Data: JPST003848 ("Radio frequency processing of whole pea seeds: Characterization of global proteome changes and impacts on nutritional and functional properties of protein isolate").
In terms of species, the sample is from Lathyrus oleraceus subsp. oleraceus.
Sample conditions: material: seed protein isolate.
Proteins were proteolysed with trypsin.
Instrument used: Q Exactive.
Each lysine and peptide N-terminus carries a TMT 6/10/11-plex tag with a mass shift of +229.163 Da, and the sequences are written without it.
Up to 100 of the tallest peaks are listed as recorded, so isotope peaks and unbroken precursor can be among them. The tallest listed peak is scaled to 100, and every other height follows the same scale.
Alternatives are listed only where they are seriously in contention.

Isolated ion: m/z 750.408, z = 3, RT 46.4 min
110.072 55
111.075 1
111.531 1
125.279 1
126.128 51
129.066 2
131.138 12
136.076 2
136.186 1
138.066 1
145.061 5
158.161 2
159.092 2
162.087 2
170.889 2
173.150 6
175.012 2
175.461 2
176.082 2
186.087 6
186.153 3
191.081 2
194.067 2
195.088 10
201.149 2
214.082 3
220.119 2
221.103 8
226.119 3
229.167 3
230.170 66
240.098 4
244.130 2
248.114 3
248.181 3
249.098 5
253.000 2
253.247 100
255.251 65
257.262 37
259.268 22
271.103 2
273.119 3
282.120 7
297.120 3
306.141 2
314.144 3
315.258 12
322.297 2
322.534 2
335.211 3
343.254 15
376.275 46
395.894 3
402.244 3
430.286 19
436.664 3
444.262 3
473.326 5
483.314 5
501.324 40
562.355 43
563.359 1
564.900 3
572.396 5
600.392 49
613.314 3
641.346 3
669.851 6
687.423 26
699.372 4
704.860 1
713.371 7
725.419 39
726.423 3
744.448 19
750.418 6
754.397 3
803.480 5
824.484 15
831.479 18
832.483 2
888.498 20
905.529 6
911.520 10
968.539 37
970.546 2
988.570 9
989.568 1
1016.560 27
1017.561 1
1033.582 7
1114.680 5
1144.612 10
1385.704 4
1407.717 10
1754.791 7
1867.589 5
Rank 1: ISAVSGSGQQHGSVYWK
P(correct): 99%
Mods: only the fixed ones; Molecular formula: C95[13C]8H159N25[15N]2O29; Share of listed intensity explained: 66%; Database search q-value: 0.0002; Taxon: Pisum sativum; Stretches of unproven order: none
Ion assignments:
110.072: H immonium
111.075: H immonium M+1
126.128: reporter
131.138: reporter
136.076: Y immonium
145.061: int(SG)
159.092: W immonium
186.087: int(GQ)
195.088: int(HG)
226.119: int(VSG-H2O)
230.170: whole tag
244.130: int(VSG)
273.119: int(SGQ)
282.120: int(HGS)
314.144: int(GQQ)
315.258: a1
343.254: b1
376.275: y1
430.286: b2
473.326: a3
483.314: b3-H2O
501.324: b3
562.355: y2
563.359: y2 M+1
572.396: a4
600.392: b4
641.346: b11++
669.851: b12++
687.423: b5
704.860: b13-NH3++
713.371: b13++
725.419: y3
726.423: y3 M+1
744.448: b6
803.480: a7
824.484: y4
831.479: b7
832.483: b7 M+1
888.498: b8
911.520: y5
968.539: y6
1016.560: b9
1017.561: b9 M+1
1144.612: b10
1407.717: b13-H2O